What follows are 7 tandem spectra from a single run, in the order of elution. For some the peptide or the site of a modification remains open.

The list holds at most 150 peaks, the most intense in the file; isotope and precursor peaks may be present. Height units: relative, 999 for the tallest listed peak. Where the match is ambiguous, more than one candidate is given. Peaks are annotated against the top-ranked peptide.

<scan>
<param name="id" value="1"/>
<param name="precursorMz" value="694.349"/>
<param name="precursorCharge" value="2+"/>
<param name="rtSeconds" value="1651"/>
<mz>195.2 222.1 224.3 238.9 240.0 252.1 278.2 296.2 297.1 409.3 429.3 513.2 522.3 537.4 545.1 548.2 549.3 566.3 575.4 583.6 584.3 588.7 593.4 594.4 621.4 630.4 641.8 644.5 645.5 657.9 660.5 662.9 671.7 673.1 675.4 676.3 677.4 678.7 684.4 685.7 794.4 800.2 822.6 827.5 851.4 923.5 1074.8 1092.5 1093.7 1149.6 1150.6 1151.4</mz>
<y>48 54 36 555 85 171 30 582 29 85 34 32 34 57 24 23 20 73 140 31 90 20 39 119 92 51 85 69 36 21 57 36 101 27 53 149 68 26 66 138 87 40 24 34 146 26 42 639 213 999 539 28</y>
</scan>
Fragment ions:
238.9 → b(2)
409.3 → y(3)
537.4 → y(4)
548.2 → b(5)-H2O
566.3 → b(5)
575.4 → y(9)++
621.4 → b(10)++
822.6 → y(6)
851.4 → b(7)
923.5 → y(7)
1149.6 → y(9)
1150.6 → y(9) M+1
First choice: THPETLD(cam)KFDK, weak or THPETLDK(cam)FDK, very weak

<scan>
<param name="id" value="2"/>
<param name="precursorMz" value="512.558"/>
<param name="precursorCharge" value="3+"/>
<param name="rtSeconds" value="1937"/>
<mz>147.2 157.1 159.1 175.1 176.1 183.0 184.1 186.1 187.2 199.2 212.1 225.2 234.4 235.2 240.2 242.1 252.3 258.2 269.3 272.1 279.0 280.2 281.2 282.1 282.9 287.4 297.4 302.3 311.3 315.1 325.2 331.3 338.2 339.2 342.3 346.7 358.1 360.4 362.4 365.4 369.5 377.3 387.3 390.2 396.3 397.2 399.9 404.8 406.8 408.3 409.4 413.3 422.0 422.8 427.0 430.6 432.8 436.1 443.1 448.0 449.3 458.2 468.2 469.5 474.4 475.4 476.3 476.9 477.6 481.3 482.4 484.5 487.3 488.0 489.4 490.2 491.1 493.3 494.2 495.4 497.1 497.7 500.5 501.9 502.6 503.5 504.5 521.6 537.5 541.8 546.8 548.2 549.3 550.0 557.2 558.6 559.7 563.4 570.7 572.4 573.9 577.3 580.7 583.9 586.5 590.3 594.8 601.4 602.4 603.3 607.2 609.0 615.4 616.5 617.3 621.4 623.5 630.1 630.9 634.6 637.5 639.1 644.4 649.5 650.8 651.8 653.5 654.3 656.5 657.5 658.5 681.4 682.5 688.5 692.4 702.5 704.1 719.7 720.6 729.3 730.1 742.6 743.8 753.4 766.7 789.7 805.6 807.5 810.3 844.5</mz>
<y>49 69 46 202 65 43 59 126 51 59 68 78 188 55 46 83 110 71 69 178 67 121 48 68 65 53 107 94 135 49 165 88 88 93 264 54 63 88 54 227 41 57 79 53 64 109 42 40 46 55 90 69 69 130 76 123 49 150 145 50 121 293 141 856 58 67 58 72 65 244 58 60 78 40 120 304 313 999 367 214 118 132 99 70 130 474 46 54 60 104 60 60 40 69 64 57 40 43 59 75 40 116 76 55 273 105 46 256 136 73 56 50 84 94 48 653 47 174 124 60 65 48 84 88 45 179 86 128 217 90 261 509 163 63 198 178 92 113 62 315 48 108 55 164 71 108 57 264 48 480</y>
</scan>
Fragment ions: none made
First choice: unassigned

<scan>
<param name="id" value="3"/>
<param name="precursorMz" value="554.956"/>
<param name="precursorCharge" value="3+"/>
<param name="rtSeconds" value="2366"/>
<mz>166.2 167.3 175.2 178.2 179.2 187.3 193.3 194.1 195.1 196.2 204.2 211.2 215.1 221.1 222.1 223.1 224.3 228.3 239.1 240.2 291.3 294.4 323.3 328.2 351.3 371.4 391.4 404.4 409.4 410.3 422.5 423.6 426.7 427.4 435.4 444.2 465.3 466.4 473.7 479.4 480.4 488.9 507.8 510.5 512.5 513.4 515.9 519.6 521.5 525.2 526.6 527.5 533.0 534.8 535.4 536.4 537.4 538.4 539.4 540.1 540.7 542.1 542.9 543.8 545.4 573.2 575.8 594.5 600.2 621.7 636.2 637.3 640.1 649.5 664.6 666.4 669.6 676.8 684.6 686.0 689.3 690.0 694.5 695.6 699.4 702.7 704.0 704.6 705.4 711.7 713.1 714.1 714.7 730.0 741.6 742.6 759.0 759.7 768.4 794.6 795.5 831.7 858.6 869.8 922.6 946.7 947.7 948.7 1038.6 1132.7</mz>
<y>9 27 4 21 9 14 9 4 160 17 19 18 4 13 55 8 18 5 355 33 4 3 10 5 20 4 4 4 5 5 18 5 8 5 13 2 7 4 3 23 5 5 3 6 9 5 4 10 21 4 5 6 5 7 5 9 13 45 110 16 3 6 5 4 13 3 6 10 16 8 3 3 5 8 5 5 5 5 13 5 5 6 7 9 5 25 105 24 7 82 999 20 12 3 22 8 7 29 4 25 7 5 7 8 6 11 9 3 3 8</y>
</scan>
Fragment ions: none made
First choice: no peptide assigned

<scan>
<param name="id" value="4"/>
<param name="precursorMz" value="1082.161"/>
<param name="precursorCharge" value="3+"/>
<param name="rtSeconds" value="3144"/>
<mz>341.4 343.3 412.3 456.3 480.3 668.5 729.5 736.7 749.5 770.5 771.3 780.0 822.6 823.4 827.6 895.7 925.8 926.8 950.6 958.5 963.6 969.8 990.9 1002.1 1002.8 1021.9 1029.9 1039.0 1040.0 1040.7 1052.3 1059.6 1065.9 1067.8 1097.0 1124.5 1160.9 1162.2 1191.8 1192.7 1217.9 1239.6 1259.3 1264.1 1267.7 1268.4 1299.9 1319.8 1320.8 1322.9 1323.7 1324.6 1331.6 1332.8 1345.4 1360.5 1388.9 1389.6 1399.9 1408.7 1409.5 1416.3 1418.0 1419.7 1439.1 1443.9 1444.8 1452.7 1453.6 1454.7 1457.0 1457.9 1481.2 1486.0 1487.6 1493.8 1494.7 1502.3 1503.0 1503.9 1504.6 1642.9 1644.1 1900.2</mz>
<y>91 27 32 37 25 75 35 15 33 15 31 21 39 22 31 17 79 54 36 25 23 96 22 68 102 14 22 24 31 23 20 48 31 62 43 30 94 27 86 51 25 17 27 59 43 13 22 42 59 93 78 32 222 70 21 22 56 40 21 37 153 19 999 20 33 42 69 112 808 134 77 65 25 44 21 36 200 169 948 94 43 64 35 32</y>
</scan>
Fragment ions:
341.4 → b(3)
412.3 → b(4)
668.5 → y(5)
925.8 → b(9)
926.8 → b(9) M+1
950.6 → y(15)++
1059.6 → y(8)-NH3
1160.9 → y(18)++
1191.8 → y(9)
1192.7 → y(9) M+1
1217.9 → b(11)
1319.8 → y(10)
1331.6 → y(21)++
1388.9 → y(22)++
1452.7 → y(24)++
1457.0 → y(11)
1457.9 → y(11) M+1
1486.0 → b(14)-H2O
1502.3 → y(25)++
1642.9 → y(12)
1644.1 → y(12) M+1
1900.2 → y(15)
First choice: (cam)-AIVAGDQNVEYKGTVWHKDC(cam)FTC(cam)SNC(cam)K, moderate

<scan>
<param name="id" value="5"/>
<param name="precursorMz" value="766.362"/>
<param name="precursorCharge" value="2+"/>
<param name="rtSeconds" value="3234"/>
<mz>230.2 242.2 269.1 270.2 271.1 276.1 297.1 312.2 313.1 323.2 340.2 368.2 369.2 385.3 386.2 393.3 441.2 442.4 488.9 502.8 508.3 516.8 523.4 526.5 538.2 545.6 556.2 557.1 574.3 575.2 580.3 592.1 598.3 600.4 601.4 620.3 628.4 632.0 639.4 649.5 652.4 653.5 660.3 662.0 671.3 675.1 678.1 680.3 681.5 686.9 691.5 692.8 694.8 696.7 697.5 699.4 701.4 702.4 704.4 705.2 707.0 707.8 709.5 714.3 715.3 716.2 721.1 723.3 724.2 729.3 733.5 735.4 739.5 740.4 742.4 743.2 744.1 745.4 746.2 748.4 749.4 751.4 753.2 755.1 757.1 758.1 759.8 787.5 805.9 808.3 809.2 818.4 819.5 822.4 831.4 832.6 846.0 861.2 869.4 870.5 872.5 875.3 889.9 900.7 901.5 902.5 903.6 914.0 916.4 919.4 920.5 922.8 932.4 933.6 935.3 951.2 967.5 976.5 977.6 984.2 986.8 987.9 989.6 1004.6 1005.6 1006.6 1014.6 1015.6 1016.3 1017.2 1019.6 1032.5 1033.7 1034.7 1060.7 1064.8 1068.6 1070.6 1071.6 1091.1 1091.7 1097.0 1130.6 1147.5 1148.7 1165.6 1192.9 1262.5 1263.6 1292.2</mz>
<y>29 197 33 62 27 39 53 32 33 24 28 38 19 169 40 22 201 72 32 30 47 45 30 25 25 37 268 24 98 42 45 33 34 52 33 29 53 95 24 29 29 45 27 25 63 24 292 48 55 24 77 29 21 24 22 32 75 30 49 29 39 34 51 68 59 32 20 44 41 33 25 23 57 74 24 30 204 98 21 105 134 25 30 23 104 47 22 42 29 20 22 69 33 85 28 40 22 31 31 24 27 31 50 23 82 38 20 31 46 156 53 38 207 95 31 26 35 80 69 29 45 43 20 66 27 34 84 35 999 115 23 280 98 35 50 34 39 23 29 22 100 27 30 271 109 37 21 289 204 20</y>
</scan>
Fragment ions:
242.2 → a(2)
270.2 → b(2)
385.3 → b(3)
386.2 → b(3) M+1
441.2 → y(3)
442.4 → y(3) M+1
556.2 → y(4)
557.1 → y(4) M+1
574.3 → y(9)++
600.4 → b(5)
632.0 → y(10)++
671.3 → y(5)
714.3 → b(6)
818.4 → y(6)
819.5 → y(6) M+1
932.4 → y(7)
933.6 → y(7) M+1
976.5 → b(8)
1147.5 → y(9)
1148.7 → y(9) M+1
1262.5 → y(10)
1263.6 → y(10) M+1
First choice: (cam)-LVDSKNFDDYMK, moderate

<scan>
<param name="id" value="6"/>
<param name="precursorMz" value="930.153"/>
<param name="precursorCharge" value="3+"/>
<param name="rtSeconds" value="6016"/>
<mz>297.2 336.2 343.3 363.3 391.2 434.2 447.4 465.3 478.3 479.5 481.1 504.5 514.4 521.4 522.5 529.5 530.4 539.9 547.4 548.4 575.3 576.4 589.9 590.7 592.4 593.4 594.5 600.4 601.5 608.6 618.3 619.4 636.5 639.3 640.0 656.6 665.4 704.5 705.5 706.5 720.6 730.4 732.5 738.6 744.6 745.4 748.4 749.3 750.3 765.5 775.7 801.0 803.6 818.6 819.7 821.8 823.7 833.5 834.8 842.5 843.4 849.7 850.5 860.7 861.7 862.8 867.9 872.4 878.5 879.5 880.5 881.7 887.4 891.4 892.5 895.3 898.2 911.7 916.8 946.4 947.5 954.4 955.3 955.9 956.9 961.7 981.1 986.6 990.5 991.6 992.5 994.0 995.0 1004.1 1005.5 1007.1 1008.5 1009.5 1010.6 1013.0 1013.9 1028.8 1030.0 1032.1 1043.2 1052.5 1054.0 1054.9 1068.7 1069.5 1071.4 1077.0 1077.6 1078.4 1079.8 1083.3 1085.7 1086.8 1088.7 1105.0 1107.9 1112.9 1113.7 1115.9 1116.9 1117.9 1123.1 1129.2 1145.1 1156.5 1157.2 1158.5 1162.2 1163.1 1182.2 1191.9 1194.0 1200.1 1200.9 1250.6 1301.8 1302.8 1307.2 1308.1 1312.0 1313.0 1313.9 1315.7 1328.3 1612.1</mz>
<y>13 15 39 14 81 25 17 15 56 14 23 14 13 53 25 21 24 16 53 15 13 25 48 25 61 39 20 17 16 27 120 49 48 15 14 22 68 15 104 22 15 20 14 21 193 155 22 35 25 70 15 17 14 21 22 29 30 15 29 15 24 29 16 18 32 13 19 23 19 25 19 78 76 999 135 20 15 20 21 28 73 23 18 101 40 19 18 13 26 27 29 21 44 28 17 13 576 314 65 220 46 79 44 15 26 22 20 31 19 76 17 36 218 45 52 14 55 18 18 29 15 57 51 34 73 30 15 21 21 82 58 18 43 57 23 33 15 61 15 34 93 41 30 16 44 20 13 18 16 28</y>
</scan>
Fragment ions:
343.3 → y(3)
391.2 → b(3)
478.3 → b(4)
479.5 → b(4) M+1
618.3 → b(6)-H2O
619.4 → b(6)-H2O M+1
636.5 → b(6)
665.4 → y(6)
744.6 → y(13)++
765.5 → b(7)
879.5 → b(8)
891.4 → y(16)++ or b(17)++
955.9 → y(17)++
1008.5 → b(9)
1009.5 → b(9) M+1
1013.0 → y(18)++
1156.5 → y(21)++
1301.8 → b(12)
1302.8 → b(12) M+1
First choice: (carb)-SLFSSAENEPPVPLVGNWRPPQPVK, strong
Mods: carbamylation on the N-terminus | Organism: Mus musculus | Order not fixed by the main ion series: S1-F3, S5-A6, P10-V12, P13-R19, P20-Q22, P23-K25

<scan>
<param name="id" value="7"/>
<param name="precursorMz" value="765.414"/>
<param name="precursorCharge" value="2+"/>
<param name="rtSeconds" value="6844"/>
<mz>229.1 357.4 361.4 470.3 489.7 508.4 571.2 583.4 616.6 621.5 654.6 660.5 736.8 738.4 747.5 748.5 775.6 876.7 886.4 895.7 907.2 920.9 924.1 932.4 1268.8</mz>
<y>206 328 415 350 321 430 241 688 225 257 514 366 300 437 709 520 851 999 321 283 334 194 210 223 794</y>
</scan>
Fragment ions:
357.4 → b(3)
361.4 → y(3)
470.3 → b(4)
583.4 → b(5)
654.6 → b(6)
660.5 → y(6)
775.6 → y(7)
876.7 → y(8)
1268.8 → b(12)
First choice: (carb)-VVDLLATDADIVSR, strong
Mods: carbamylation on the N-terminus | Organism: Mus musculus | Order not fixed by the main ion series: V1-D3, A9-I11, S13-R14

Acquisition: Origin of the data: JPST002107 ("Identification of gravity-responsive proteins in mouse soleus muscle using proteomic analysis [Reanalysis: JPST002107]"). Source species: Mus musculus. Cleaved with trypsin. Instrument of acquisition: LTQ Orbitrap Elite. MS2 resolution: low (0.5 m/z tolerance).